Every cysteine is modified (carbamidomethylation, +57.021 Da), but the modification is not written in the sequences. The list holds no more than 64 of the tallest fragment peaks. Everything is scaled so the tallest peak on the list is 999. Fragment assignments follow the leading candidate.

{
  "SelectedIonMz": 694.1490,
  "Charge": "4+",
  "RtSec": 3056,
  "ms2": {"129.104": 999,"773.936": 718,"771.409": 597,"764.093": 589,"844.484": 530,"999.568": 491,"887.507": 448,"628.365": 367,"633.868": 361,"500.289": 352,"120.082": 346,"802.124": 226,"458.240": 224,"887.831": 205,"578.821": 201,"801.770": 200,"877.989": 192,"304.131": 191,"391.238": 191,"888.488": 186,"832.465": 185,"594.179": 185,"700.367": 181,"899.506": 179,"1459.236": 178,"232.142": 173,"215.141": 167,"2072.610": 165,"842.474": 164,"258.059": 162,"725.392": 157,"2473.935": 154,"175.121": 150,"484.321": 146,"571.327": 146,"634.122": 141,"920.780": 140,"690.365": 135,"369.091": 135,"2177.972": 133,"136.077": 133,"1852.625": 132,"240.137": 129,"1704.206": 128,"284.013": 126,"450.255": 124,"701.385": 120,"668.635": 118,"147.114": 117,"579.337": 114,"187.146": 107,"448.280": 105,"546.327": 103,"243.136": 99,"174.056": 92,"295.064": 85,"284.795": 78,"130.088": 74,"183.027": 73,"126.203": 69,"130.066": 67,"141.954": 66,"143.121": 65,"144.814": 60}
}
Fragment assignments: 136.077 = imm Y, 175.121 = y1, 215.141 = a2, 232.142 = y2, 243.136 = b2, 450.255 = y8 2+, 458.240 = y4, 484.321 = b4, 571.327 = y5, 578.821 = y11 2+, 628.365 = y12 2+, 700.367 = y6, 764.093 = y21 3+, 771.409 = y7, 842.474 = y16 2+, 844.484 = y23 3+, 877.989 = y17 2+, 887.507 = y24 3+, 899.506 = y8
Best match: IEKIYIMKADTVIVGTVKAELPEGR
ID confidence: 99%
Theoretical neutral mass: 2772.5459 Da | Precursor error: +7.5 ppm | Explained intensity: 37% | Bond coverage: 14 of 24 | Measured neutral mass: 2772.567 Da | Residues whose order the peaks leave open: K3-I4, Y5-K8, D10-I13, G15-V17, P22-E23

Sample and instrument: The sample was prepared from Homo sapiens. The proteins were cleaved with trypsin. Peptide fragmentation: HCD.